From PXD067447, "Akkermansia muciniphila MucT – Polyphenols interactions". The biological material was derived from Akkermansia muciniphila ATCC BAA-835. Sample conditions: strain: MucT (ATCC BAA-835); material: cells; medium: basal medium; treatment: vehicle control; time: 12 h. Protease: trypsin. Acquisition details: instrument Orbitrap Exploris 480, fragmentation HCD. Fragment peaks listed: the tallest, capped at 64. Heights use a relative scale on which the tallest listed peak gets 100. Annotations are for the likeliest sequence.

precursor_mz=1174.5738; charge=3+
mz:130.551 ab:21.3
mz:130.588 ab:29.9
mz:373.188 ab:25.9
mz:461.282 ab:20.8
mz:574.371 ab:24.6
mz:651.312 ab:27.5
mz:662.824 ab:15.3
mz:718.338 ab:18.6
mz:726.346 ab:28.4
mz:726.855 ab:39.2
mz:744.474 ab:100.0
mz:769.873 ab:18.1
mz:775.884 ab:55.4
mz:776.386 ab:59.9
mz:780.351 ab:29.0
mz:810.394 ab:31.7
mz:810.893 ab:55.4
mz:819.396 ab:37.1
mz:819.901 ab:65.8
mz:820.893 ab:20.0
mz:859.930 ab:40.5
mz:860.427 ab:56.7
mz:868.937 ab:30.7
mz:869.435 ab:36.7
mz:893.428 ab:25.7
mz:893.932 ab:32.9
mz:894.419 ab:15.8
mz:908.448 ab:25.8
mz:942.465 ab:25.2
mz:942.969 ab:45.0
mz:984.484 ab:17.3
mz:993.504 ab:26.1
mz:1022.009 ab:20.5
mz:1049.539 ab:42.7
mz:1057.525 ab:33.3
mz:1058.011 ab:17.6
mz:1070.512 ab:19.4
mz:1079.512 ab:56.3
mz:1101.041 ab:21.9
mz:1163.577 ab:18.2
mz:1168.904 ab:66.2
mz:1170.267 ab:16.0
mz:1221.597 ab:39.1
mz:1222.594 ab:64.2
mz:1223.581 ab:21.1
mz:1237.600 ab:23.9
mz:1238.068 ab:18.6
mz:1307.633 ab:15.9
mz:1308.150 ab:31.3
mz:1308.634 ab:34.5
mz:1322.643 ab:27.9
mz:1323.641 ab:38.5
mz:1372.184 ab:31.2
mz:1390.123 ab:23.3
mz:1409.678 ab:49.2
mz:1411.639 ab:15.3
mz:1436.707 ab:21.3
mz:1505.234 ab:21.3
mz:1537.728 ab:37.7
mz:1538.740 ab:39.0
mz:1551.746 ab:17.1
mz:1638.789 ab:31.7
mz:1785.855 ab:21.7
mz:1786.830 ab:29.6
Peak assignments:
461.282  y4
574.371  y5
744.474  y7
1049.539  y10
1221.597  y12
1322.643  y13
1409.678  y14
1537.728  y16
1638.789  y17
819.901  y17++
1785.855  y18
893.428  y18++
942.969  y19++
1307.633  y26++
651.312  b6
780.351  b7
908.448  b8
1079.512  b10
1323.641  b12
726.346  b13++
775.884  b14++
819.396  b15++
868.937  b16++
942.465  b17++
810.394  b15-H2O++
810.893  b15-NH3++
859.930  b16-H2O++
860.427  b16-NH3++
984.484  b18-NH3++
1168.904  precursor-NH3+++
373.188  internal PFQ
776.386  b14++ M+1
869.435  b16++ M+1
893.932  y18++ M+1
1538.740  y16 M+1
Possible sequences: {"IAEAEHEKGNPFQVSVFTGASTGDSCDGILSRAK": 0.99}
Modified residues: none
Precursor mass error: +2.9 ppm
Matched intensity: 66%
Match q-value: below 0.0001
Protein match: Succinate CoA transferase (Amuc_0206, B2UMA1)
Position in protein: 42-75
Organism: Akkermansia muciniphila
Precursor neutral mass: 3520.700 Da
Stretches of unproven order: I1-H6, G9-N10, P11-F12, G19-A20, G23-D24, S25-D27, G28-I29, S31-K34